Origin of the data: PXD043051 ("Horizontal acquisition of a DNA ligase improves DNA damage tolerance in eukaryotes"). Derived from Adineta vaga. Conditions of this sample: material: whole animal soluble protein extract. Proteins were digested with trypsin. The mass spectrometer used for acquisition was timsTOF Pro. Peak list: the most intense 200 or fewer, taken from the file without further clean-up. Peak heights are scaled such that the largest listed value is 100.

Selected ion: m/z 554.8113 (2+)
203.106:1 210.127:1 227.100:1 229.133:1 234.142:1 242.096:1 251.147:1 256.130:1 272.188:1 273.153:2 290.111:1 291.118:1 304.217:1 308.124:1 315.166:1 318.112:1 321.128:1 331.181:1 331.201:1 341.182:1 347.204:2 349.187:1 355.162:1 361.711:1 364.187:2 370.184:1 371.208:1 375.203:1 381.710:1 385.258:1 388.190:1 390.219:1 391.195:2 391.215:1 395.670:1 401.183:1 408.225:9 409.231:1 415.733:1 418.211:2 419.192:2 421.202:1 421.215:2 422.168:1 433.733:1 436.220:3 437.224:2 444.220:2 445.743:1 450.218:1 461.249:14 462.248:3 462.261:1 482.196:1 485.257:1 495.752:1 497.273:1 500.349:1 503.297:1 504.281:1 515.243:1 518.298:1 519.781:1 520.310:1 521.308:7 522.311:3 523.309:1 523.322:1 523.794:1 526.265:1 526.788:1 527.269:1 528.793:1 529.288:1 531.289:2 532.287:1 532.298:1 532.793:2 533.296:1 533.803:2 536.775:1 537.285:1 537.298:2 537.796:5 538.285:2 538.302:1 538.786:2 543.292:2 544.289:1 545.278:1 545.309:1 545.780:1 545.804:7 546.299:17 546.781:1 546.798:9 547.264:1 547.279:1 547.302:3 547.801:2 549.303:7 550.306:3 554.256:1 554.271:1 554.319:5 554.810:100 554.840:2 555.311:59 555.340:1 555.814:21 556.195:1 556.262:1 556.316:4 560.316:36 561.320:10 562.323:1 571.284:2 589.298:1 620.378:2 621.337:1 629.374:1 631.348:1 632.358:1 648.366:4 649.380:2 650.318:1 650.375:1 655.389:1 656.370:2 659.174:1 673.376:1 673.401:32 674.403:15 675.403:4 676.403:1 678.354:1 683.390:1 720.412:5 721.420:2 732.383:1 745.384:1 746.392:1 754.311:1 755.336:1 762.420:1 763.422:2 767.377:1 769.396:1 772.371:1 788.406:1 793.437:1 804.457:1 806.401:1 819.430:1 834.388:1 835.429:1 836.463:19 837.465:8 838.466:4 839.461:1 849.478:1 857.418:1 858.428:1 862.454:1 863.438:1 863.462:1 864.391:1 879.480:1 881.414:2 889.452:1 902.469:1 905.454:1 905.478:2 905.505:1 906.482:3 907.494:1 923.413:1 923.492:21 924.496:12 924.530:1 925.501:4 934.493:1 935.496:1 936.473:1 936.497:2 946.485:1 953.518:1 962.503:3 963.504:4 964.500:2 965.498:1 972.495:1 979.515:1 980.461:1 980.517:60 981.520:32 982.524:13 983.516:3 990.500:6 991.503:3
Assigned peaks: 554.810 parent(2+), 980.517 y9, 555.311 parent(2+)+i, 560.316 y5, 981.520 y9+i, 673.401 y6, 923.492 y8, 555.814 parent(2+)+2i, 836.463 y7, 546.299 parent-NH3(2+), 674.403 y6+i, 461.249 y4, 982.524 y9+2i, 924.496 y8+i, 561.320 y5+i, 408.225 a4, 546.798 parent-NH3(2+)+i, 837.465 y7+i, 521.308 a5, 545.804 parent-H2O(2+), 549.303 b5, 648.366 b6, 675.403 y6+2i, 556.316 parent(2+)+3i, 838.466 y7+2i, 925.501 y8+2i, 522.311 a5+i, 550.306 b5+i, 547.302 parent-NH3(2+)+2i, 436.220 b4, 962.503 y9-H2O, 462.248 y4+i, 906.482 y8-H2O+i, 905.478 y8-H2O, 273.153 b3, 543.292 y5-NH3, 419.192 b4-NH3, 620.378 a6, 444.220 y4-NH3, 547.801 parent-NH3(2+)+3i, 531.289 b5-H2O, 656.370 y6-NH3, 347.204 y3, 418.211 b4-H2O, 364.187 SYI internal, 934.493 b9, 655.389 y6-H2O, 308.124 GSY internal, 229.133 y2-NH3, 762.420 b7, 819.430 y7-NH3, 745.384 b7-NH3, 290.111 GSY-H2O internal, 409.231 a4+i, 631.348 b6-NH3, 256.130 b3-NH3, 562.323 y5+2i, 746.392 b7-NH3+i, 315.166 VNT internal, 676.403 y6+3i, 381.710 b7(2+), 935.496 b9+i
Potential peptides: {"KGSYIVNTAR": "very strong, 99%"}
Modifications: none
Elemental formula: C48H81N15O15
Theoretical neutral mass: 1107.6037 Da
Explained intensity: 80%
Cleavages seen: 8 of 9
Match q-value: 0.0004